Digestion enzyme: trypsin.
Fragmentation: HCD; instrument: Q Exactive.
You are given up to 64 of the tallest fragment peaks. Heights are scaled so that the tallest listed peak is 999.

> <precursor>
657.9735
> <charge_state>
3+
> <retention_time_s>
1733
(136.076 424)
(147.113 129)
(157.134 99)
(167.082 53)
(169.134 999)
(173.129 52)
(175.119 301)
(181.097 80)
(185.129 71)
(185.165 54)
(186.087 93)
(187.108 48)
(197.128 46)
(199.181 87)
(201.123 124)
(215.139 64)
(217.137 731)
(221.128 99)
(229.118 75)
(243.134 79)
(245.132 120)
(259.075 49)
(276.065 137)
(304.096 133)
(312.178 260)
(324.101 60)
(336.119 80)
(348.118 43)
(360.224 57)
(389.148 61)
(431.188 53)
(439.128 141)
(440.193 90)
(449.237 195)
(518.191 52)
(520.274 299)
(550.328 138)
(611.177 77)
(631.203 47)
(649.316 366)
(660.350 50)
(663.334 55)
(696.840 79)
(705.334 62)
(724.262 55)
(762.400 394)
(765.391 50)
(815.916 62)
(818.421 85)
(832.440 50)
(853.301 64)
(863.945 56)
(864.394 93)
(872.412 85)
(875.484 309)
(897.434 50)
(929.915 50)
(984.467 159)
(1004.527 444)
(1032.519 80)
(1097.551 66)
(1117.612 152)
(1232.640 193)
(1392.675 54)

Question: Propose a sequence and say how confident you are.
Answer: IMGDYC(+57.02)DIEIIEAHHR
ID confidence: 99%
Other contenders: n/a

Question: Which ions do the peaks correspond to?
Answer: 217.14 -> a2, 1004.53 -> y8, 136.08 -> immonium Y, 762.40 -> y6, 649.32 -> y5, 875.48 -> y7, 175.12 -> y1, 520.27 -> y4, 312.18 -> y2, 449.24 -> y3, 1232.64 -> y10, 1117.61 -> y9, 439.13 -> internal-DYC(+57.02), 276.07 -> internal-C(+57.02)D, 304.10 -> internal-MGD, 201.12 -> internal-DI-CO, 245.13 -> b2, 864.39 -> y14^2+, 336.12 -> internal-GDY, 243.13 -> internal-IE, 696.84 -> y11^2+, 229.12 -> internal-DI, 215.14 -> internal-IE-CO, 389.15 -> internal-C(+57.02)DI, 324.10 -> internal-YC(+57.02), 1392.68 -> y11, 518.19 -> internal-C(+57.02)DIE, 929.92 -> y15^2+

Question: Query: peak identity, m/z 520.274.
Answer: The m/z 520.274 peak is y4, meaning the last 4 residues (AHHR), charge 1+.